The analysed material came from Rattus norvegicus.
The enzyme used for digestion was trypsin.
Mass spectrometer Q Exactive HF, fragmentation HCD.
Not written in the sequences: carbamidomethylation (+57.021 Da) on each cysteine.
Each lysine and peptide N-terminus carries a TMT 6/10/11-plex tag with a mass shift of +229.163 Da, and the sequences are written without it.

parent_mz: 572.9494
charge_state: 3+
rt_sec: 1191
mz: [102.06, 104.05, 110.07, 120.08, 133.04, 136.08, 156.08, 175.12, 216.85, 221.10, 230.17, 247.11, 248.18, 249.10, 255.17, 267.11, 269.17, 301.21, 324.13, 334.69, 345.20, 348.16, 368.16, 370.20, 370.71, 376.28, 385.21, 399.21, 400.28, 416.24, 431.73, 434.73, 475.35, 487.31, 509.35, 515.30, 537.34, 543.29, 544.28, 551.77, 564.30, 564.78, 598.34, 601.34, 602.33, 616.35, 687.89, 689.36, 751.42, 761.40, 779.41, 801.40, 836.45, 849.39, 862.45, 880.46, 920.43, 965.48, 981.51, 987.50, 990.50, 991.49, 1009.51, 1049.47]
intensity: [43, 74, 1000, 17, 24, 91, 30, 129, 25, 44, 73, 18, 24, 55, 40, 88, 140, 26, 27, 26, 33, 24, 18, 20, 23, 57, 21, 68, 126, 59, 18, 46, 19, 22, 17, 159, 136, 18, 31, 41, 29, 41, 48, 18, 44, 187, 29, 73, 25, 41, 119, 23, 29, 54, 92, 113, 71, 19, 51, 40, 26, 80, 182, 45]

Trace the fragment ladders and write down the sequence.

Precursor at m/z 572.9494 and 3+, hence neutral mass 1715.826 Da.

Reading from the C-terminal end, the y series starts at water plus a proton (19.018):
y1 175.12: +156.10 = R
y(n) 602.33: +427.21 = a gap that this step does not resolve
y(n) 689.36: +87.03 = S
y(n) 849.39: +160.03 = C(+57.02)
y(n) 920.43: +71.04 = A
y(n) 1049.47: +129.04 = E
What remains between the final y ion and the whole peptide (MH+)? 667.36 = a gap that this step does not resolve

b series, read from the N-terminus, starting from a proton (1.007):
b1 301.21: +300.20 = A with the terminal +229.16
b2 400.28: +99.07 = V
b3 537.34: +137.06 = H

Between the cleavages of b 537.34 and y 1049.47, by the precursor mass: 131.03 = M

From these steps alone: AVHMEACS(427.21 Da)R.

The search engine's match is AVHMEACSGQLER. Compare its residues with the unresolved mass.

- GQLE: calculated 427.207, observed 427.21
Peptide mass: 1715.829 Da (calculated).

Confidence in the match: very high, 99%
Explained peaks:
102.06: E immonium
104.05: M immonium
110.07: H immonium
133.04: C(cam) immonium
175.12: y1
230.17: cleaved tag
269.17: b3^2
301.21: b1
334.69: b4^2
399.21: b5^2
400.28: b2
434.73: b6^2
537.34: b3
602.33: y5
689.36: y6
779.41: b5-H2O
849.39: y7
920.43: y8
1049.47: y9